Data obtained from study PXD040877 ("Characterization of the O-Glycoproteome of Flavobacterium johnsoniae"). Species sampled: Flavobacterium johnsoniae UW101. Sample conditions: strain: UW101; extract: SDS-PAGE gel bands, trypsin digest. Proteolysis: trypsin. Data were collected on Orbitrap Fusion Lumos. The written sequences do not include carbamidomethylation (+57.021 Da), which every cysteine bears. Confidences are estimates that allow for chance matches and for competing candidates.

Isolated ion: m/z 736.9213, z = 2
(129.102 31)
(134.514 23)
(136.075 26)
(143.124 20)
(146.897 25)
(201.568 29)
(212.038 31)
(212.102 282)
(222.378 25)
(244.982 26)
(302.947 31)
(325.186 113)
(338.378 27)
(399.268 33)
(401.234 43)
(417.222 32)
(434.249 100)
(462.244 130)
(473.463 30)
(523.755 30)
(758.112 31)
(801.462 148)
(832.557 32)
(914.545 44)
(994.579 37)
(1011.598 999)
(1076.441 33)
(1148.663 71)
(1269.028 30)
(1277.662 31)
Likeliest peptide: [Delta:H(2)C(2)]-ANIHPLPVLVSMR (prob. 40%)
Precursor neutral mass: 1471.828 Da
Labelled peaks:
b2: 212.102
b3: 325.186
y7++: 401.234
a4: 434.249
b4: 462.244
y7: 801.462
y8: 914.545
y9-NH3: 994.579
y9: 1011.598
y10: 1148.663